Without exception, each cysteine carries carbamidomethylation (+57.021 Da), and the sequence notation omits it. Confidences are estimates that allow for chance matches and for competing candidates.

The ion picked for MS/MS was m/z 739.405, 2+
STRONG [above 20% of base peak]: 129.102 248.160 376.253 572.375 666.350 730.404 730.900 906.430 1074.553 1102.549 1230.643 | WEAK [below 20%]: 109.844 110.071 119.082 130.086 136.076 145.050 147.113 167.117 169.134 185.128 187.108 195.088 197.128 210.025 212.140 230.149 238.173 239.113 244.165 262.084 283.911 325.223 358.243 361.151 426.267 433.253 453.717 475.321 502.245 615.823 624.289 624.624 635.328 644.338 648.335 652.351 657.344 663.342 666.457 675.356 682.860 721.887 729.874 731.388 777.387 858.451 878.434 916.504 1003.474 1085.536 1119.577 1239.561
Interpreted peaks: y_1-H2O at 129.102; y_1-NH3 at 130.086; imm(Y) at 136.076; y_1 at 147.113; int(PV-CO) at 169.134; int(PV) at 197.128; y_2-H2O at 230.149; y_2 at 248.160; int(PVK) at 325.223; y_3-H2O at 358.243; y_3 at 376.253; int(PVKT) at 426.267; b_3 at 433.253; b_7²⁺ at 453.717; y_4 at 475.321; b_8²⁺ at 502.245; y_5 at 572.375; b_10²⁺ at 615.823; b_11-H2O²⁺ at 657.344; b_5 at 663.342; b_11²⁺ at 666.350; y_11²⁺ at 682.860; p-H2O²⁺ at 730.404; p-H2O²⁺ iso1 at 730.900; b_6 at 777.387; a_7 at 878.434; b_7 at 906.430; y_8 at 916.504; b_8 at 1003.474; a_9 at 1074.553; b_9-NH3 at 1085.536; b_9 at 1102.549; b_10 at 1230.643
Peptide call: LYRETNEPVKTK (high)
Elemental formula: C65H108N18O21
Theoretical neutral mass: 1476.7936 Da
Explained intensity: 80%
Residues the ladder does not order: Y2-R3

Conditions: Organisms in this study: Homo sapiens and Mus musculus. Proteolytic enzyme: trypsin. The instrument was Q Exactive.